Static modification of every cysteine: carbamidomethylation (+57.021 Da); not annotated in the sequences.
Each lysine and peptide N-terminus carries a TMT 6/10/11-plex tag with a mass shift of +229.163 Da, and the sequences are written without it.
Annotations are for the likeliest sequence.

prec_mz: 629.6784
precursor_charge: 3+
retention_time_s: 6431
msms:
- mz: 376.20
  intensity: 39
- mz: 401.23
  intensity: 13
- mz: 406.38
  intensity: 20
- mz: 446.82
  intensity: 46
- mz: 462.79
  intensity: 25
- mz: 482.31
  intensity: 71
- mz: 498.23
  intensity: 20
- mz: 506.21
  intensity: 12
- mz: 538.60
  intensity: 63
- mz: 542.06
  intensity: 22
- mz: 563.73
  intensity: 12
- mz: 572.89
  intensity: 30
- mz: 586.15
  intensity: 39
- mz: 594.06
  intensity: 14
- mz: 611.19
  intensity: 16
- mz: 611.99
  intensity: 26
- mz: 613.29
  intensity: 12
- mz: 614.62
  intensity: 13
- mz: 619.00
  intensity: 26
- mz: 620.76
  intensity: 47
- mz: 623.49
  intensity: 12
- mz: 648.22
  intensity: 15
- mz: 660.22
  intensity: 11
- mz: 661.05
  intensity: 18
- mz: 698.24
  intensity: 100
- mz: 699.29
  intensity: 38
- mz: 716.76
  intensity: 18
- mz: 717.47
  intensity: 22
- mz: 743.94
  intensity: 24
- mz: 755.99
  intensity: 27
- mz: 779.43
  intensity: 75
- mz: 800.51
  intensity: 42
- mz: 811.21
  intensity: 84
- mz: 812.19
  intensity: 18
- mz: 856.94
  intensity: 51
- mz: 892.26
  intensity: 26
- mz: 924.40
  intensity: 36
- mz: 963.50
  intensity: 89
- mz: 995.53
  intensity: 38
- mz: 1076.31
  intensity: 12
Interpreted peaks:
- y3, 401.23
- y5, 698.24
- y6, 811.21
- y6²⁺, 406.38
- y7, 924.40
- y7²⁺, 462.79
- y8, 995.53
- y8²⁺, 498.23
- y10²⁺, 620.76
- b4, 648.22
- b5, 779.43
- b6, 892.26
- b7, 963.50
- b7²⁺, 482.31
- b8, 1076.31
- b11²⁺, 743.94
- b12²⁺, 800.51
- b13²⁺, 856.94
- b8²⁺ or y4, 538.60
- y5 M+1, 699.29
- y6 M+1, 812.19
Ranked matches:
1) MAESMLAILCHILR	firm, 99%
Modified residues: only the fixed ones | Formula: C79[13C]4H144N21[15N]O21S3 | Error: -0.5 ppm | Backbone bonds with an ion: 9 of 13 | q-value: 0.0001 | From protein: E3 ubiquitin-protein ligase HUWE1 (Huwe1, Q7TMY8)

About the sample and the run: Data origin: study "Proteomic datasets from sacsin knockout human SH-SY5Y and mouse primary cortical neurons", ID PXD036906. Species sampled: Mus musculus. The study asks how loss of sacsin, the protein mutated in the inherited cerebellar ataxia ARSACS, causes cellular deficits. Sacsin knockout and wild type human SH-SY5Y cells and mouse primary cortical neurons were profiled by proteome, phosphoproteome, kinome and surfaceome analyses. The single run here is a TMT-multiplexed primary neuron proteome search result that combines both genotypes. Proteolytic enzyme: trypsin. Dissociation method: CID. Fragment masses are of low resolution, good to about 0.5 m/z.